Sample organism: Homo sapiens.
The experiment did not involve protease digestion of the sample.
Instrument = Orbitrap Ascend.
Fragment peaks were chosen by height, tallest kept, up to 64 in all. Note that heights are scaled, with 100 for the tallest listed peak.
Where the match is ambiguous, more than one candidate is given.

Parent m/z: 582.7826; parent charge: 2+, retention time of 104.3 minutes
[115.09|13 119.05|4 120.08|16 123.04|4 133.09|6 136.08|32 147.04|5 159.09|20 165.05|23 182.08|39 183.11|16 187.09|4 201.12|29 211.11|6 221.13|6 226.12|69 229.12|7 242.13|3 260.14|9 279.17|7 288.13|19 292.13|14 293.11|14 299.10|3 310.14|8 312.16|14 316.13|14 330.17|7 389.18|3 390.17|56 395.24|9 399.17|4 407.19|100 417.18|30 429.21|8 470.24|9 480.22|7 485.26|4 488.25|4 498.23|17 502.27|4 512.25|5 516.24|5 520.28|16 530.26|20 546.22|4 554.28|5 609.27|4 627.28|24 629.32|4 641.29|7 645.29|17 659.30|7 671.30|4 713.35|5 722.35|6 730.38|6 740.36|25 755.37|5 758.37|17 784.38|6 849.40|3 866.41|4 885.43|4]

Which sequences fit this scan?
1. EVTWELPQY: secure, 99%

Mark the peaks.
y1 at 182.08; y2 at 310.14; y3 at 407.19; y4 at 520.28; b2 at 229.12; b3 at 330.17; b4 at 516.24; b5 at 645.29; b6 at 758.37; y2-H2O at 292.13; y2-NH3 at 293.11; y3-H2O at 389.18; y3-NH3 at 390.17; y4-H2O at 502.27; b2-H2O at 211.11; b3-H2O at 312.16; b4-H2O at 498.23; b5-H2O at 627.28; b6-H2O at 740.36; a2 at 201.12; a4 at 488.25; a6 at 730.38; internal PQ at 226.12; internal TW-CO at 260.14; internal TW at 288.13; internal WE at 316.13; internal TWE-H2O at 399.17; internal TWE at 417.18; internal WEL at 429.21; internal TWEL at 530.26; Imm-Y at 136.08; Imm-W at 159.09

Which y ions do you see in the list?
y1, y2, y3 and y4.

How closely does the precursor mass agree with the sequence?
The calculated m/z equals 582.7822; accordingly, the error equals +0.6 ppm.